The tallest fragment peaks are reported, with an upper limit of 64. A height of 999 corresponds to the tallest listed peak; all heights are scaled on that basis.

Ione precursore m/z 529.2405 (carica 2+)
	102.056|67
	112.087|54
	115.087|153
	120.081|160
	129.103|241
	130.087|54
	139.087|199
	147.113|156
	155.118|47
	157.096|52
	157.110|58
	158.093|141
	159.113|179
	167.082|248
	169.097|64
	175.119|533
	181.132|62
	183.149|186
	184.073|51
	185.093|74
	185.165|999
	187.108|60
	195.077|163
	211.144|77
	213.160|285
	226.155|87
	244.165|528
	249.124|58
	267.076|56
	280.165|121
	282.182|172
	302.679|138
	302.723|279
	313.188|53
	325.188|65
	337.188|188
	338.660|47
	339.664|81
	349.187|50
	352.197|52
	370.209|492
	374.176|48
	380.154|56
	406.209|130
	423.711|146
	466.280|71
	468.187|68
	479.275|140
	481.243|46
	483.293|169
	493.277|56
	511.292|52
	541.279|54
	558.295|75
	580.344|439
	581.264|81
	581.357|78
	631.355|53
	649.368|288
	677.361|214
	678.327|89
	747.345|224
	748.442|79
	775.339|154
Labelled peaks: y1 at 147.113 | y2 at 244.165 | y4 at 468.187 | y5 at 581.264 | y6 at 678.327 | y6²⁺ at 339.664 | b2 at 213.160 | b3 at 380.154 | y1-H2O at 129.103 | y1-NH3 at 130.087 | y2-H2O at 226.155 | y3-H3PO4 at 313.188 | y4-H3PO4 at 370.209 | y5-H3PO4 at 483.293 | y6-H3PO4 at 580.344 | y7-H3PO4 at 747.345 | y7-H3PO4²⁺ at 374.176 | y8-H3PO4²⁺ at 423.711 | b3-H3PO4 at 282.182 | a2 at 185.165 | PL-CO internal at 183.149 | PL internal at 211.144 | VS(ph) internal at 267.076
Assignment: LVS(ph)PLGS(ph)PK, very high, 99%
Calculated mass: 1056.4658 Da
Source protein: Alpha-1,6-mannosyltransferase Och1 (NCU07338, Q7SA25)
Residues: 78-86
Organism: Neurospora crassa
Observed mass: 1056.466 Da
Order taken from the database: L1-V2, G6-S7

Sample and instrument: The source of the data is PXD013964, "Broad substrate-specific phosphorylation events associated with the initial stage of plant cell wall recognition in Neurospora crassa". Species of origin: Neurospora crassa. Recorded for this sample: strain: FGSC 2489; genotype: wild type; medium: Vogel's salts, pre-grown on 2% sucrose; treatment: cellobiose; dose: 0.5%; time: 2 minute; extract: IMAC phosphopeptide enrichment. The protease here was trypsin. MS instrument: Q Exactive.